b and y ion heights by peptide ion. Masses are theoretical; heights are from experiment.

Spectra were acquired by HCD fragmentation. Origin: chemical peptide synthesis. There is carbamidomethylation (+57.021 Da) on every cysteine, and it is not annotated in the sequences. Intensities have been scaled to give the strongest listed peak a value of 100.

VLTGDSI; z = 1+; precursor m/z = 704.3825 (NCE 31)
```
> 132.102, 4 <y1>
> 213.160, 100 <b2>
> 219.134, 47 <y2>
> 314.207, 24 <b3>
> 334.161, 7 <y3>
> 486.256, 19 <b5>
> 492.230, 58 <y5>
> 573.288, 8 <b6>
> 605.314, 11 <y6>
```

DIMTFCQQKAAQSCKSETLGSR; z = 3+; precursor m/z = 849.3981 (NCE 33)
```
> 175.119, 52 <y1>
> 229.118, 100 <b2>
> 319.172, 26 <y3>
> 360.159, 24 <b3>
> 432.257, 13 <y4>
> 461.206, 24 <b4>
> 533.304, 34 <y5>
> 562.772, 18 <y10²⁺>
> 662.347, 30 <y6>
> 697.838, 23 <y13²⁺>
> 749.379, 77 <y7>
> 761.886, 32 <y14²⁺>
> 825.915, 26 <y15²⁺>
> 877.474, 31 <y8>
> 889.944, 15 <y16²⁺>
> 969.960, 73 <y17²⁺>
> 1037.504, 24 <y9>
> 1043.494, 48 <y18²⁺>
> 1094.018, 55 <y19²⁺>
> 1124.536, 39 <y10>
> 1159.538, 27 <y20²⁺>
> 1252.595, 15 <y11>
> 1323.632, 19 <y12>
> 1394.669, 17 <y13>
```

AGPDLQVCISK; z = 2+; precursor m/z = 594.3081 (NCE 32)
```
> 129.066, 9 <b2>
> 147.113, 16 <y1>
> 234.145, 34 <y2>
> 341.146, 14 <b4>
> 347.229, 13 <y3>
> 454.230, 16 <b5>
> 507.260, 40 <y4>
> 530.279, 100 <y9²⁺>
> 558.790, 15 <y10²⁺>
> 582.288, 7 <b6>
> 606.328, 43 <y5>
> 681.357, 2 <b7>
> 734.387, 43 <y6>
> 847.471, 35 <y7>
> 962.498, 34 <y8>
> 1059.550, 6 <y9>
> 1116.572, 2 <y10>
```

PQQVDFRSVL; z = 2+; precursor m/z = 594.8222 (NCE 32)
```
> 132.102, 5 <y1>
> 226.119, 69 <b2>
> 231.170, 1 <y2>
> 354.177, 27 <b3>
> 436.225, 4 <b7²⁺>
> 453.246, 5 <b4>
> 474.303, 5 <y4>
> 479.741, 9 <b8²⁺>
> 529.275, 10 <b9²⁺>
> 546.296, 3 <y9²⁺>
> 568.273, 8 <b5>
> 621.372, 60 <y5>
> 736.399, 38 <y6>
> 835.467, 42 <y7>
> 958.474, 1 <b8>
> 963.526, 100 <y8>
> 1057.542, 2 <b9>
> 1091.584, 21 <y9>
```

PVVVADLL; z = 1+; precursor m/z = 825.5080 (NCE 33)
```
> 197.128, 59 <b2>
> 245.186, 3 <y2>
> 296.197, 100 <b3>
> 395.265, 34 <b4>
> 431.250, 2 <y4>
> 466.302, 14 <b5>
> 530.318, 2 <y5>
> 581.329, 48 <b6>
> 694.413, 7 <b7>
```

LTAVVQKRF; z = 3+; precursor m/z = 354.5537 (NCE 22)
```
> 215.139, 6 <b2>
> 322.187, 1 <y2>
> 339.208, 7 <y5²⁺>
> 388.742, 11 <y6²⁺>
> 424.261, 50 <y7²⁺>
> 450.282, 4 <y3>
> 474.785, 100 <y8²⁺>
> 578.341, 9 <y4>
> 677.409, 13 <y5>
> 776.478, 5 <y6>
```

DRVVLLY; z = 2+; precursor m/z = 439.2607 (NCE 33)
```
> 182.081, 57 <y1>
> 272.135, 5 <b2>
> 295.165, 7 <y2>
> 371.204, 6 <b3>
> 470.272, 32 <b4>
> 583.356, 100 <b5>
> 696.440, 40 <b6>
```